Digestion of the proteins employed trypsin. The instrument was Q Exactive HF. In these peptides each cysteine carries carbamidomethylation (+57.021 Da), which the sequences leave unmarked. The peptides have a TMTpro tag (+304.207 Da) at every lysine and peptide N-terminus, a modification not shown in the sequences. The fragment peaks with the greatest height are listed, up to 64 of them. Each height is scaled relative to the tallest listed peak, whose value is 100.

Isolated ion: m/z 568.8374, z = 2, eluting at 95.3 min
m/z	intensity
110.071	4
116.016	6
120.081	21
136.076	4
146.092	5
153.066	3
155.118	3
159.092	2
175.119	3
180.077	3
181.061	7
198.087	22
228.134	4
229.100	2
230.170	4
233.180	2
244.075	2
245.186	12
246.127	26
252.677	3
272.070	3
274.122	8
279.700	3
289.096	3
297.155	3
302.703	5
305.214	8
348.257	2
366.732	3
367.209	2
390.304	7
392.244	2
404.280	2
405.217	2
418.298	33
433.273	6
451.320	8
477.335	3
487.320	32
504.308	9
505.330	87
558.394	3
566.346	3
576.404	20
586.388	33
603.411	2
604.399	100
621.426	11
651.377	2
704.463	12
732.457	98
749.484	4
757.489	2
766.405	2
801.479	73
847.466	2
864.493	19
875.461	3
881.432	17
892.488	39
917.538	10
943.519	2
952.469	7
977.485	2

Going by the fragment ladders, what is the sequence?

A precursor at m/z 568.8374 with charge 2+ means a neutral mass of 1135.660 Da.

b series, N-terminal end first, starting from the mass of a proton (1.007):
b1 418.298: +417.291 = L/I with the terminal +304.21
b2 505.330: +87.032 = S
b3 604.399: +99.069 = V
b4 732.457: +128.058 = Q
b5 892.488: +160.031 = C(+57.02)
Gap between the last b ion and the whole peptide (MH+, less water): 226.17 = a mass that would fit L/I + L/I

Sequence with mass gaps: LSVQC[226.17 Da]. I and L are not distinguished.

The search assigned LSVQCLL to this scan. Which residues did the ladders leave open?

The gap of 226.17 is LL, calculated 226.168.
Whole peptide: calculated 1135.660 Da, measured 1135.660.

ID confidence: high
Ion assignments: [(245.19, "y2"), (405.22, "y3"), (418.30, "b1"), (505.33, "b2"), (604.40, "b3"), (732.46, "b4"), (892.49, "b5"), (487.32, "b2-H2O"), (586.39, "b3-H2O"), (875.46, "b5-NH3"), (390.30, "a1"), (477.34, "a2"), (576.40, "a3"), (704.46, "a4"), (864.49, "a5"), (228.13, "internal VQ"), (246.13, "internal CL-CO"), (274.12, "internal CL"), (289.10, "internal QC"), (305.21, "whole tag")]